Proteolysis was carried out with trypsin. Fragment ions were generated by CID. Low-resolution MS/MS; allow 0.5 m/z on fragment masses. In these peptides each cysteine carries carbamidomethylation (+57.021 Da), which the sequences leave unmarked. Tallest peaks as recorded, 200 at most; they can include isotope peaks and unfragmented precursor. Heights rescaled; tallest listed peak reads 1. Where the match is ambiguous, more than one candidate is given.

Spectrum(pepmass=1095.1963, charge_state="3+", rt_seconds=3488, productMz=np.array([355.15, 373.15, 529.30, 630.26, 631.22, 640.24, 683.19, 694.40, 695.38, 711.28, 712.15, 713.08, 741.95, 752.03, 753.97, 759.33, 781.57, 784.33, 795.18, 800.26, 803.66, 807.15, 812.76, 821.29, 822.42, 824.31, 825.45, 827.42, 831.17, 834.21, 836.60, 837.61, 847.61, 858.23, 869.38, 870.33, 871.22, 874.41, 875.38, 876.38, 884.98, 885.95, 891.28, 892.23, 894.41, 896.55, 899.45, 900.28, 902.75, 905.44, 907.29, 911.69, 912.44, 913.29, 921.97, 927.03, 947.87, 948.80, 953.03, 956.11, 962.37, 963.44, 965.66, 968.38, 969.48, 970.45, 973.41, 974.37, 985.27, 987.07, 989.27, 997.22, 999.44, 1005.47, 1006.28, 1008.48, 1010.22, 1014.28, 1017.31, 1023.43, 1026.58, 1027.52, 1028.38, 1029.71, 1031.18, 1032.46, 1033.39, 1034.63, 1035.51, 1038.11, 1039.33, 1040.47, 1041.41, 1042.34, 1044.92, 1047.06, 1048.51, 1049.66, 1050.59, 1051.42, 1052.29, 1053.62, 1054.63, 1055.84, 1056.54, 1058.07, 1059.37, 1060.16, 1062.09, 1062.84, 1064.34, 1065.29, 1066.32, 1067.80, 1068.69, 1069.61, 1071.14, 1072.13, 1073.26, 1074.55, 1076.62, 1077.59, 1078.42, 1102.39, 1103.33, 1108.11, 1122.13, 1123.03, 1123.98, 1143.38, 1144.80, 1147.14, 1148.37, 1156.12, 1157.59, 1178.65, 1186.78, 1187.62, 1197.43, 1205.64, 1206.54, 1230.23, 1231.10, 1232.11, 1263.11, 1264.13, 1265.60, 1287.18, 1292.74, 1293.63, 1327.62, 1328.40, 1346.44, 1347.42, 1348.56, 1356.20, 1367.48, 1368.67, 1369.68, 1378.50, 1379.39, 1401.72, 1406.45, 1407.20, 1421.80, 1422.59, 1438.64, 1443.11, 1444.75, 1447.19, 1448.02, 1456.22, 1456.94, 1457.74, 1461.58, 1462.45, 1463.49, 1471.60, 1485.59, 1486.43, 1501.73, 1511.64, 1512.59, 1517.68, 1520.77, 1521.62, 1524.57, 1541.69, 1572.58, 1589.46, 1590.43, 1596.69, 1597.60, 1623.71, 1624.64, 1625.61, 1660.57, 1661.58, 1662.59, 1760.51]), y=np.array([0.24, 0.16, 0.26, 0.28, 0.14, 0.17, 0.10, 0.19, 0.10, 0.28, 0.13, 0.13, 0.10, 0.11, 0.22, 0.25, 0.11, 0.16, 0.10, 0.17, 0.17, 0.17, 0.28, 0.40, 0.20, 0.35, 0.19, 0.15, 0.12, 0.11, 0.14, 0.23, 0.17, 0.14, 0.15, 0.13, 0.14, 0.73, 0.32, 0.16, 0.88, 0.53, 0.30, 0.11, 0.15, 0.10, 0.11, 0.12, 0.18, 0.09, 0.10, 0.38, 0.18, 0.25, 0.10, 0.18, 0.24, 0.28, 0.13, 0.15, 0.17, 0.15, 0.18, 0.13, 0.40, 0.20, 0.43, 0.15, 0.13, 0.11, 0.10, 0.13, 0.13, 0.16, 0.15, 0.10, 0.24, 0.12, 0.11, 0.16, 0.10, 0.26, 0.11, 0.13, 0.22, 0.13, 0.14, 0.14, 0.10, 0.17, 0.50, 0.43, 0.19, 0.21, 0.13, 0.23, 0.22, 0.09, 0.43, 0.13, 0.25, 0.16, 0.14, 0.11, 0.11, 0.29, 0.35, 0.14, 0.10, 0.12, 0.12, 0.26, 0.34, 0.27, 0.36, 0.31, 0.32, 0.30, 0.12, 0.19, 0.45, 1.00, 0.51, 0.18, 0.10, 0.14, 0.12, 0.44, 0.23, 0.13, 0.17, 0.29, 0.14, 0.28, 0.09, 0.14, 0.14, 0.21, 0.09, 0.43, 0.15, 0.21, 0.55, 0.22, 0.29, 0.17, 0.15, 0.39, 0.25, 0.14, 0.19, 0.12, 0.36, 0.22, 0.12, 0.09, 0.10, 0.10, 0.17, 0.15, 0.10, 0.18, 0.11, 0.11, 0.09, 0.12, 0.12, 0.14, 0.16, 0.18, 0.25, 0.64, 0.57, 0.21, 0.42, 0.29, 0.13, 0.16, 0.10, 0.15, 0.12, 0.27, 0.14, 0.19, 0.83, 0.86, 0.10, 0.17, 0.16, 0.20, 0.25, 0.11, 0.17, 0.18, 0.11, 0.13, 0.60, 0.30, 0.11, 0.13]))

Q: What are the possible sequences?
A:
1) APDLSNIISKPETSAVAQDDEEVDETGVEPK, probability 99%

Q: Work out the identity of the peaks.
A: y3 (373.15), y5 (529.30), y6 (630.26), y6 M+1 (631.22), b7 (711.28), b7 M+1 (712.15), y7 (759.33), b8 (824.31), b8 M+1 (825.45), y8 (874.41), y8 M+1 (875.38), b18++ or b9 (911.69), b19++ (969.48), y9 (973.41), y9 M+1 (974.37), y29+++ or b10 (1039.33), y20++ (1074.55), y10 (1102.39), y10 M+1 (1103.33), y21++ (1123.03), b22++ (1156.12), b23++ (1205.64), b24++ (1263.11), b12 (1265.60), y24++ (1287.18), b25++ (1327.62), y12 (1346.44), y12 M+1 (1347.42), b28++ (1456.22), y13 (1461.58), y13 M+1 (1462.45), b29++ (1520.77), b15 (1524.57), y14 (1589.46), b16 (1623.71), b16 M+1 (1624.64), y15 (1660.57), y15 M+1 (1661.58)

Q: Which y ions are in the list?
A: y3, y5, y6, y7, y8, y9, y10, y12, y13, y14, y15, y20, y21 and y24.

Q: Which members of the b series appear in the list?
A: b7, b8, b12, b15, b16, b19, b22, b23, b24, b25, b28 and b29.